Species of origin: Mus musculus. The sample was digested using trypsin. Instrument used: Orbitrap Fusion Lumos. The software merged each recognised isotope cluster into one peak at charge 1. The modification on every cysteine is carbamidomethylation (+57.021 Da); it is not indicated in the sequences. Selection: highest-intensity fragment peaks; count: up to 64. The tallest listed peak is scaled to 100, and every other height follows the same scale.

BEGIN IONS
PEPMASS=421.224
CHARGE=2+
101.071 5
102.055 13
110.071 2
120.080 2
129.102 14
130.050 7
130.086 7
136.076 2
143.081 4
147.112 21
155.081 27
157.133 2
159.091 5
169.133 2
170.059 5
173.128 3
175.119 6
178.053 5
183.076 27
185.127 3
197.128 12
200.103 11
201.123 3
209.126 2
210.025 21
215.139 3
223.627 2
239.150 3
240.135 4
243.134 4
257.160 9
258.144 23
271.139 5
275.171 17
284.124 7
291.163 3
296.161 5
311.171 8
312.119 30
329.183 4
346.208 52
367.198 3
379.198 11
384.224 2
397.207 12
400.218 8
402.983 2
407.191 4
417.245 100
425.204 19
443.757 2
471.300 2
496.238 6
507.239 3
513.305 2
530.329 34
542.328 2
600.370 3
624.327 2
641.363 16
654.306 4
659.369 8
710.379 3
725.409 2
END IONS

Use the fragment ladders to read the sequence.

The precursor, m/z 421.224 with charge state 2+, has neutral mass 840.433 Da.

From the C-terminus, the y series, with water plus one proton (19.018) as its origin:
y1 147.112: +128.094 = K
y2 275.171: +128.059 = Q
y3 346.208: +71.037 = A
y4 417.245: +71.037 = A
y5 530.329: +113.084 = L/I
y6 659.369: +129.040 = E
Gap from the last y ion to MH+: 182.07 = a gap, left open

Here is the b series, read from the N-terminus and starting from a proton (1.007):
b(n) 183.076: +182.069 = a gap, left open
b(n) 312.119: +129.043 = E
b(n) 425.204: +113.085 = L/I
b(n) 496.238: +71.034 = A
(MH+ - H2O) less the final b ion: 327.19 = a gap, left open

Putting the steps together: [182.069 Da]ELAAQK. This is not a full sequence. Mass does not tell L from I, so L stands for either.

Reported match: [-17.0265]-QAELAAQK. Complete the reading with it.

[-17.0265]-QA weighs 182.069, for the gap of 182.069.
Whole peptide: calculated 840.434 Da, measured 840.433.

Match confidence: firm
Annotated peaks: 417.245 y4 | 346.208 y3 | 530.329 y5 | 312.119 b3 | 183.076 b2 | 155.081 a2 | 258.144 y2-NH3 | 147.112 y1 | 425.204 b4 | 275.171 y2 | 641.363 y6-H2O | 129.102 y1-H2O | 102.055 E immonium | 397.207 a4 | 200.103 AQ internal | 257.160 y2-H2O | 400.218 y4-NH3 | 659.369 y6 | 130.086 y1-NH3 | 284.124 a3 | 496.238 b5 | 271.139 AAQ internal | 101.071 Q immonium | 243.134 EL internal | 329.183 y3-NH3 | 407.191 b4-H2O | 143.081 AA internal | 215.139 EL-CO internal | 185.127 LA internal | 209.126 y4++ | 157.133 LA-CO internal | 384.224 LAAQ internal | 513.305 y5-NH3